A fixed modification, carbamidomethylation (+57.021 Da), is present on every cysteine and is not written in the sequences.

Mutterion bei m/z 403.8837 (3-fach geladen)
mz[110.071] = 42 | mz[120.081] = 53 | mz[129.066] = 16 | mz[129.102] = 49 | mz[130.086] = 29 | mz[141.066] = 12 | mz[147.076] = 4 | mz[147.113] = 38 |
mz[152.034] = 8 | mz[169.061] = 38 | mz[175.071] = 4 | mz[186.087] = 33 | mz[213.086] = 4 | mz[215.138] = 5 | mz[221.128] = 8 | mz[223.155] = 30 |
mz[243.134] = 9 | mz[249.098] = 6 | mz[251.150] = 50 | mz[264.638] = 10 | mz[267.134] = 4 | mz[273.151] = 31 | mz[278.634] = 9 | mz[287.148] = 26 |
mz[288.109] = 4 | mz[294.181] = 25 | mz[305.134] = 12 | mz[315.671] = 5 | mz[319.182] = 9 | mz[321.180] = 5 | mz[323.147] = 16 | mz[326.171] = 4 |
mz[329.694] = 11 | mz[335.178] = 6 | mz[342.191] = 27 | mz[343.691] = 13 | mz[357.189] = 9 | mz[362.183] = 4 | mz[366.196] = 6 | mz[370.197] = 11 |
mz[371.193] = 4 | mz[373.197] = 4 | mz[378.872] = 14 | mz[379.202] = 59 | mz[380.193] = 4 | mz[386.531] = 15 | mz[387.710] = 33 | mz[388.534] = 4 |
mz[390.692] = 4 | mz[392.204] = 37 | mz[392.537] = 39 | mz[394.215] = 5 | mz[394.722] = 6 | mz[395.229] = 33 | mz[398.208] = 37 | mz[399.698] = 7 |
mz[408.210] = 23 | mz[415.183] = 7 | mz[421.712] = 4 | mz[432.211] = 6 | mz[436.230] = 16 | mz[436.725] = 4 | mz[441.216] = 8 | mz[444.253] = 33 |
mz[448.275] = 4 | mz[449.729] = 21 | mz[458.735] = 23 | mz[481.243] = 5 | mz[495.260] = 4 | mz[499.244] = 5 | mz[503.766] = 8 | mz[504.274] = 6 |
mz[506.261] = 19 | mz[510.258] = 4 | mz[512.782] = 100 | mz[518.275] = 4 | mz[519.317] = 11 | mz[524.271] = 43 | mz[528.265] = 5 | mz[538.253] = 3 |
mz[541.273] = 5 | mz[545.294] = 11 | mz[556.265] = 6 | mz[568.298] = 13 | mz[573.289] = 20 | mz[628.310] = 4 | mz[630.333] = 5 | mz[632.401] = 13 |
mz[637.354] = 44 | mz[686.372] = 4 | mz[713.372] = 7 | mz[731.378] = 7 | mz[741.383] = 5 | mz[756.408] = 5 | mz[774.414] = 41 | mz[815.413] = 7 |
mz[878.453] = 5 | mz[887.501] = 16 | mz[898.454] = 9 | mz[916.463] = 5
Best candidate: GQHLHLETFK (prob. 0.99)
Formula: C55H84N16O15; Theoretical neutral mass: 1208.6302 Da; Cleavages seen: 8 of 9; Observed mass: 1208.629 Da; Residues the ladder does not order: G1-Q2
Labelled peaks:
512.782  y8 2+
120.081  imm F
251.150  int. HL
129.102  y1-H2O
637.354  y5
524.271  y4
110.071  imm H
774.414  y6
169.061  b2-NH3
147.113  y1
398.208  p-NH3 3+
395.229  y3
444.253  y7 2+
387.710  y6 2+
186.087  b2
223.155  int. HL-CO
130.086  y1-NH3
342.191  y8 3+
287.148  b5 2+
294.181  y2
408.210  b7 2+
458.735  b8 2+
449.729  b8-H2O 2+
573.289  b5
506.261  y4-H2O
436.230  b4
323.147  b3
887.501  y7
343.691  b6 2+
568.298  y9-NH3 2+
305.134  b3-H2O
545.294  a5
898.454  b8-H2O
319.182  y5 2+
243.134  int. LE
278.634  b5-NH3 2+
815.413  b7
399.698  b7-NH3 2+
335.178  b6-NH3 2+
556.265  b5-NH3
215.138  int. LE-CO
916.463  b8
756.408  y6-H2O
481.243  int. HLET
686.372  b6
362.183  int. HLE-H2O
380.193  int. HLE

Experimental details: Recorded for this sample: run type: standard. The data were collected using HCD fragmentation. The sample consists of synthetic peptides.